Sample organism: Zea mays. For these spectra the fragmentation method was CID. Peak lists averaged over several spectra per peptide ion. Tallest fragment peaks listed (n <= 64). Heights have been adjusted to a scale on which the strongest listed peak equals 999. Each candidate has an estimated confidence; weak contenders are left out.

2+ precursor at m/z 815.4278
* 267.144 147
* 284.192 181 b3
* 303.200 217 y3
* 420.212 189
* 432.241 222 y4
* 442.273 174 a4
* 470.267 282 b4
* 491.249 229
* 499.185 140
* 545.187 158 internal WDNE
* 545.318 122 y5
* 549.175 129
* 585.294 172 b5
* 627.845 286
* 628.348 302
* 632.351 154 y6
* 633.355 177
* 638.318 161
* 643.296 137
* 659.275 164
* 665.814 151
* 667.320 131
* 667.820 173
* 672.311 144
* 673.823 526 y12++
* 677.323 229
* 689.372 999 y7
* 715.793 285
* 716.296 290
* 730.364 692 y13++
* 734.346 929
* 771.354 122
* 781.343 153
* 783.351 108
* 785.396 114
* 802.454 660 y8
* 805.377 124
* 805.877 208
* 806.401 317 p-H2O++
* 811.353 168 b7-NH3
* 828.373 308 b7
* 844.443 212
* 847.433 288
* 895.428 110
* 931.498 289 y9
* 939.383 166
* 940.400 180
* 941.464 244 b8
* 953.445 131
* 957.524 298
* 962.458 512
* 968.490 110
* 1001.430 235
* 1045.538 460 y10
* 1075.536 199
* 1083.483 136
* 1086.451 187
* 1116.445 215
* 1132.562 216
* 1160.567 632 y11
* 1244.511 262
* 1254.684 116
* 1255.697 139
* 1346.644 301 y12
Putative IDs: {"AVLWDNEIGSLEVGK": "99%"}
Modified residues: none; Calculated monoisotopic mass: 1628.8410 Da; Matched intensity: 45%